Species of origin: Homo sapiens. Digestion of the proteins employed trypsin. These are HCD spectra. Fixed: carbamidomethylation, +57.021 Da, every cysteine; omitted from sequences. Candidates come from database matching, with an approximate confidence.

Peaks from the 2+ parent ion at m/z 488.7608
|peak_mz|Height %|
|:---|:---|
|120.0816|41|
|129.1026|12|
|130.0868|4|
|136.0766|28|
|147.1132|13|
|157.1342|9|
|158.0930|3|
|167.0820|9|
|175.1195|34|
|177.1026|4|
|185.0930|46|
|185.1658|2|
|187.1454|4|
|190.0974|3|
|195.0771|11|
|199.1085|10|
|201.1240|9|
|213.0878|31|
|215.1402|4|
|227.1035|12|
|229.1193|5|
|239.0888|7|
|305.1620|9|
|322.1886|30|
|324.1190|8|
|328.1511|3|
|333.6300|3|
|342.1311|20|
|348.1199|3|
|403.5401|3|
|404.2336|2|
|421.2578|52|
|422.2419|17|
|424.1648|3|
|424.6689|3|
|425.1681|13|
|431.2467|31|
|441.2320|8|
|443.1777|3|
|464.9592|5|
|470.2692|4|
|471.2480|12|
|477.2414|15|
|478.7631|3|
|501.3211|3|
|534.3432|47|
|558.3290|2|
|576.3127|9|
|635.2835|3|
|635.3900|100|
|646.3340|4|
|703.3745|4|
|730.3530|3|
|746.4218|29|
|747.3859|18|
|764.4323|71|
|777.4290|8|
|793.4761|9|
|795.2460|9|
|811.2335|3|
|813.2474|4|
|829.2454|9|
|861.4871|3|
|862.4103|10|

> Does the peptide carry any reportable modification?
No modification to report.

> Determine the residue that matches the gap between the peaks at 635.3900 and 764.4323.
The match is glutamate (E): gap 129.0423, residue mass 129.0426.

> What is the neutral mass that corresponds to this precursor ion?
Subtract 1.00728 from the m/z and multiply the result by 2: 975.507 Da.

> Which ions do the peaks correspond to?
{"y(1) +R": 175.1195, "y(2) +F": 322.1886, "y(3) +V": 421.2578, "y(4) +L": 534.3432, "y(5) +T": 635.3900, "y(6) +E": 764.4323, "y(7) +P": 861.4871, "y(7)++": 431.2467, "b(2) +DP": 213.0878, "b(3) +E": 342.1311, "b(4) +T": 443.1777, "y(1)-NH3": 158.0930, "y(2)-NH3": 305.1620, "y(3)-NH3": 404.2336, "y(6)-H2O": 746.4218, "y(7)-H2O++": 422.2419, "b(2)-H2O": 195.0771, "b(3)-H2O": 324.1190, "b(4)-H2O": 425.1681, "a(2)": 185.0930, "int(TL-CO)": 187.1454, "int(PE-CO)": 199.1085, "int(TL)": 215.1402, "int(PE)": 227.1035, "int(PET)": 328.1511, "imm F": 120.0816}

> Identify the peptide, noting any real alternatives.
DPETLVFR
Match confidence: 0.99

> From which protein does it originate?
TATA box-binding protein-associated factor RNA polymerase I subunit C (TAF1C, Q15572), residues 376 to 383.

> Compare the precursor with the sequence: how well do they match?
Since the calculated m/z is 488.7585, the error works out to +4.6 ppm.

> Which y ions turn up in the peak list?
y1, y2, y3, y4, y5, y6 and y7.